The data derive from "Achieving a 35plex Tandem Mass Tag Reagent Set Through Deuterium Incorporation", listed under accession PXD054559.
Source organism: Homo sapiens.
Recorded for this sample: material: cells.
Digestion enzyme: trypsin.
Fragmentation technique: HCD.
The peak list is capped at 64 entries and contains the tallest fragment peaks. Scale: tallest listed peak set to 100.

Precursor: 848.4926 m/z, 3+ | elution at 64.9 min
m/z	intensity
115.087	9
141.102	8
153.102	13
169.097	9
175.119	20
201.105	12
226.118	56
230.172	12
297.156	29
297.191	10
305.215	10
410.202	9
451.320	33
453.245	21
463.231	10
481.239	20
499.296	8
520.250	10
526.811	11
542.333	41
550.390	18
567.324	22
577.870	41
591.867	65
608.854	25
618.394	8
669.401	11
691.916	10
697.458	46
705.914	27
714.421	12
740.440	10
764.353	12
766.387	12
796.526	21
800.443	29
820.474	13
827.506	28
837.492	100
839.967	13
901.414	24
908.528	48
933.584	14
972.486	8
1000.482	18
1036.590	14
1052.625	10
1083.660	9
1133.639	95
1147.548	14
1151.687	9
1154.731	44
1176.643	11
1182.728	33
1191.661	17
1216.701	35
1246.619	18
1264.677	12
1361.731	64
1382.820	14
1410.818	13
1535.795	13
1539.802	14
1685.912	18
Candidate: [TMTpro]-AAGR[Dimethyl]GIPAGVPMPQAPAGLAGPVR
ID confidence: fair, 80%
Could also be: another sequence or form (speculative, 20%)
Ions assigned:
141.10 → int(PA-CO)
169.10 → int(PA)
175.12 → y1
226.12 → int(PQ)
297.16 → int(PQA)
305.22 → intact tag
499.30 → y5
542.33 → b9++
567.32 → y12++
591.87 → b10++
669.40 → y7
705.91 → b12++
740.44 → y8
837.49 → y9
908.53 → y10
1036.59 → y11
1083.66 → b9
1133.64 → y12
1154.73 → a10
1182.73 → b10
1264.68 → y13
1361.73 → y14
1382.82 → a12
1410.82 → b12
1685.91 → y18